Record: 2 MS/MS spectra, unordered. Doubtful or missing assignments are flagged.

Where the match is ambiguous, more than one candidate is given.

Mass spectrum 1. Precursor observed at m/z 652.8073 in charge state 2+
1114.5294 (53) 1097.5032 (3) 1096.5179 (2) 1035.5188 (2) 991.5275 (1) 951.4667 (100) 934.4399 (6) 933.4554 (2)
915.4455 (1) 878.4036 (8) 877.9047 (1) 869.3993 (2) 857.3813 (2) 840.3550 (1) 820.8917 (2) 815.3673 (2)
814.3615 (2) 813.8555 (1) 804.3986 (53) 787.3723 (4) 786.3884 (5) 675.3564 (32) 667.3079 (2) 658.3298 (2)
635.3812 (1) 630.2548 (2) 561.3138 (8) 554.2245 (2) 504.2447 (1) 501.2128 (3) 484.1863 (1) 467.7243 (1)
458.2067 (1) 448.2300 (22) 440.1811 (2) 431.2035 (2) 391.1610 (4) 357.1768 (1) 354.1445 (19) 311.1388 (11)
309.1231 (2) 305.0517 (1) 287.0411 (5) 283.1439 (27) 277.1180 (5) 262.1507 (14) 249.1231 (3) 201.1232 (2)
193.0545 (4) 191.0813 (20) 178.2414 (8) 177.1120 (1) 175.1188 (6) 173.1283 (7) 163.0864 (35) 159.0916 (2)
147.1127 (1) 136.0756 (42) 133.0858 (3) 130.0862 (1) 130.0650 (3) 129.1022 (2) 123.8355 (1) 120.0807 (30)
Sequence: [Carbamyl]-FYFENLWSR (prob. 70%)
Marked peaks: 175.12 is y1, 262.15 is y2, 448.23 is y3, 561.31 is y4, 675.36 is y5, 804.40 is y6, 951.47 is y7, 1114.53 is y8, 191.08 is b1, 354.14 is b2, 501.21 is b3, 630.25 is b4, 857.38 is b6, 431.20 is y3-NH3, 658.33 is y5-NH3, 786.39 is y6-H2O, 787.37 is y6-NH3, 933.46 is y7-H2O, 934.44 is y7-NH3, 467.72 is y7-NH3^2, 1096.52 is y8-H2O, 1097.50 is y8-NH3, 840.36 is b6-NH3, 163.09 is a1, 249.12 is int. FE-CO, 277.12 is int. FE, 283.14 is int. YF-CO, 311.14 is int. YF, 357.18 is int. ENL, 391.16 is int. FEN, 440.18 is int. YFE, 504.24 is int. FENL, 554.22 is int. YFEN, 120.08 is imm F, 136.08 is imm Y, 159.09 is imm W

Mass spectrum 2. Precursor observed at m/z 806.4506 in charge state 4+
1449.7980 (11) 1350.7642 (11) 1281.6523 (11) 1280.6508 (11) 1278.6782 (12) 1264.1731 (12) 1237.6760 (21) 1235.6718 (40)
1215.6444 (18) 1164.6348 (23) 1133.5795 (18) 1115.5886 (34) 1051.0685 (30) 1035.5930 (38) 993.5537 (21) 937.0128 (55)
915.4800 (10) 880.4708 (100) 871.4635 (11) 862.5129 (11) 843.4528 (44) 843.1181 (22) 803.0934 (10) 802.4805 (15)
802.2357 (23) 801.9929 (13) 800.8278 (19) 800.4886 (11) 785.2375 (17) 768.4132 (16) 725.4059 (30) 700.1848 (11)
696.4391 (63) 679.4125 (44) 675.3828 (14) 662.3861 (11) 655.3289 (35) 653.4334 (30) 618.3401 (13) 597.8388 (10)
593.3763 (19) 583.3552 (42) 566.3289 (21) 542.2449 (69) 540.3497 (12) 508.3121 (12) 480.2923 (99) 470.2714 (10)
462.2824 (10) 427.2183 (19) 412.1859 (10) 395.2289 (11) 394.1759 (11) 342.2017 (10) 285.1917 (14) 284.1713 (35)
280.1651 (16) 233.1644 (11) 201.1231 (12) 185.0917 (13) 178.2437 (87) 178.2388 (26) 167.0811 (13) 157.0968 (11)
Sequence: [Carbamyl]-IKQGLLPSLEDLLFYTIAEGQEKIPVHK (prob. 80%)
Marked peaks: 284.17 is y2, 480.29 is y4, 593.38 is y5, 1035.59 is y9, 1164.63 is y10, 1235.67 is y11, 618.34 is y11^2, 1449.80 is y13, 725.41 is y13^2, 880.47 is y15^2, 937.01 is y16^2, 993.55 is y17^2, 1051.07 is y18^2, 1115.59 is y19^2, 1215.64 is y21^2, 1264.17 is y22^2, 843.12 is y22^3, 157.10 is b1, 285.19 is b2, 470.27 is b4, 583.36 is b5, 696.44 is b6, 1237.68 is b11, 1350.76 is b12, 462.28 is y4-H2O, 871.46 is y15-H2O^2, 566.33 is b5-NH3, 679.41 is b6-NH3, 862.51 is b8-H2O, 167.08 is int. PS-H2O, 185.09 is int. PS, 201.12 is int. SL, 342.20 is int. DLL, 394.18 is int. FYT-H2O, 412.19 is int. FYT, 427.22 is int. PSLE, 542.24 is int. PSLED, 655.33 is int. PSLEDL, 843.45 is y22^3 iso1

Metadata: Source organism: Homo sapiens. The protein sample was treated with trypsin for digestion. Precursors were fragmented using HCD; instrument: Orbitrap Fusion Lumos.